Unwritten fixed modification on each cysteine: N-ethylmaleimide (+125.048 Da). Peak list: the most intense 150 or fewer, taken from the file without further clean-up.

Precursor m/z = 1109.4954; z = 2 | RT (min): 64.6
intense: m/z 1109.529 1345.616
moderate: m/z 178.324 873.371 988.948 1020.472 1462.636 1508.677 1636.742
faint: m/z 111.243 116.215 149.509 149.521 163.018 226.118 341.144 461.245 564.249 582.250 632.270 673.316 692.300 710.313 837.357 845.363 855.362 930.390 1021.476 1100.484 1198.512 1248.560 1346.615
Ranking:
1. GPSPQDGAYPPMPFAEDAASGR (fairly high, 90%)
Modifications: none
Molecular formula: C96H140N26O33S
Calculated mass: 2216.9797 Da
Error: -1.5 ppm
Explained intensity: 64%
Fragment ions: 461.245 (y5); 1020.472 (y10); 1248.560 (y12); 1345.616 (y13); 673.316 (y13²⁺); 1508.677 (y14); 1636.742 (y16); 988.948 (y19²⁺); 582.250 (b6); 710.313 (b8); 873.371 (b9); 1198.512 (b12); 692.300 (b8-H2O); 855.362 (b9-H2O); 1100.484 (precursor-H2O²⁺); 226.118 (int. PQ); 341.144 (int. PQD); 632.270 (int. PQDGAY); 1021.476 (y10+i); 1346.615 (y13+i)

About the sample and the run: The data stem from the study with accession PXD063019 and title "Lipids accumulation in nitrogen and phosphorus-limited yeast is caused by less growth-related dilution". The study's record names Yarrowia lipolytica and Rhodotorula toruloides. Conditions of this sample: strain: IFO0880; material: cells; method: label-free data-dependent acquisition, Orbitrap Fusion Lumos. Digest: trypsin. The spectra were recorded with HCD fragmentation.